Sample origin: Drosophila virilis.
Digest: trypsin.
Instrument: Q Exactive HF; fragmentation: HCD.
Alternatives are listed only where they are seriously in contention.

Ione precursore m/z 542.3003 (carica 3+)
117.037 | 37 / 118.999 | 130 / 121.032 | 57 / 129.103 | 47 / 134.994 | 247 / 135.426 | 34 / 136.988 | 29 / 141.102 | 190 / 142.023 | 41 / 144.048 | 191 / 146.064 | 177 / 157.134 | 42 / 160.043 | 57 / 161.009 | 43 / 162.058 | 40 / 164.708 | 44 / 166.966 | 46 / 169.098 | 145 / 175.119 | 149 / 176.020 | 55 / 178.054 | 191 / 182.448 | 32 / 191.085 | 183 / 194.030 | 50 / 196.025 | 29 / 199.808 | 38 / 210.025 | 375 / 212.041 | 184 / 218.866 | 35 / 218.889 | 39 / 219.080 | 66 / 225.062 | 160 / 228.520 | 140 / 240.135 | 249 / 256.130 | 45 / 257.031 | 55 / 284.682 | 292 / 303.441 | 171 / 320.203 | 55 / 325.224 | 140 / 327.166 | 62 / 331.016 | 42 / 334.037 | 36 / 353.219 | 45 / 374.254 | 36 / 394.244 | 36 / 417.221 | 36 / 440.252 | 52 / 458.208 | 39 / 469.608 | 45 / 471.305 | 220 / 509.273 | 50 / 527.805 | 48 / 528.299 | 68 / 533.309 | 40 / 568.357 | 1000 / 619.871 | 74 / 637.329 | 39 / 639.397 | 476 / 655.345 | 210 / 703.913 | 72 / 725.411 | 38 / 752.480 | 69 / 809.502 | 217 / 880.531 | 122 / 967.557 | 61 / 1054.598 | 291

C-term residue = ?
R, that is, arginine.

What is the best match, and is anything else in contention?
MSPAAISSAGIAPPAKR (confidence 0.99)

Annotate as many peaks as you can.
141.102	int. PA-CO
169.098	int. PA
175.119	y1
191.085	a2
219.080	b2
240.135	int. PAA
256.130	int. SPA
284.682	y5++
320.203	y6++
327.166	int. SPAA
353.219	int. PAAI
374.254	y3
394.244	int. PPAK
440.252	int. PAAIS
458.208	b5
469.608	y15+++
471.305	y4
527.805	y11++
568.357	y5
619.871	y13++
639.397	y6
703.913	y15++
752.480	y7
809.502	y8
880.531	y9
967.557	y10
1054.598	y11